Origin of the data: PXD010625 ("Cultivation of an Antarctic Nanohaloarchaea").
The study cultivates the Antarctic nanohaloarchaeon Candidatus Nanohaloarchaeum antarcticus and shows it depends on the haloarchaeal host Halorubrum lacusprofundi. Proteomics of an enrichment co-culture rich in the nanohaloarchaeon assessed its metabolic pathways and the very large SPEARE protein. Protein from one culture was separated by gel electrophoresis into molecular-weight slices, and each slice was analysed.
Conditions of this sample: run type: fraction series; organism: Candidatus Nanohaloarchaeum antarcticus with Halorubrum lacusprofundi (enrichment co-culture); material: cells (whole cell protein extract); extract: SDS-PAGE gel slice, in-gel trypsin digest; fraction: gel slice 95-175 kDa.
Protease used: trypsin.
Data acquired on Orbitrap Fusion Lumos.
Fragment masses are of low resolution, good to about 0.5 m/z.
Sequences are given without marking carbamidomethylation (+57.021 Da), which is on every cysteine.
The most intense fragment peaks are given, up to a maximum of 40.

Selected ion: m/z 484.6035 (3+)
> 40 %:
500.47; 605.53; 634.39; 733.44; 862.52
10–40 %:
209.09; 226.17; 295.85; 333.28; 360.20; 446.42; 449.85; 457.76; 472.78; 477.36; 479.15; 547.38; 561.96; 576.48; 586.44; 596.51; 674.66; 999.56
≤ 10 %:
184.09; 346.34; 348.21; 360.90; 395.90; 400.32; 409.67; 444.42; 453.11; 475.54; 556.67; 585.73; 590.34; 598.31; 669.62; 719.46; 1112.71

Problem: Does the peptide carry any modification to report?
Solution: None to report.

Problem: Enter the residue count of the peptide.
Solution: It has 13 residues.

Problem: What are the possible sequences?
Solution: NKPIHEVSTLASR
Match probability: 0.99

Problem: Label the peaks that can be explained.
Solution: 605.53 is y11 2+, 634.39 is y6, 500.47 is y9 2+, 862.52 is y8, 733.44 is y7, 360.20 is b6 2+, 999.56 is y9, 547.38 is y5, 446.42 is y4, 295.85 is b5 2+, 226.17 is b2-NH3, 333.28 is y3, 590.34 is b5, 409.67 is b7 2+, 556.67 is y10 2+, 669.62 is y12 2+, 453.11 is b8 2+, 1112.71 is y10, 444.42 is b8-H2O 2+, 719.46 is b6

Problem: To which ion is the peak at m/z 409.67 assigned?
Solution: At m/z 409.67: b7 2+, corresponding to the first 7 residues (NKPIHEV), charge 2+.

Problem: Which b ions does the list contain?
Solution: b5, b6, b7 and b8.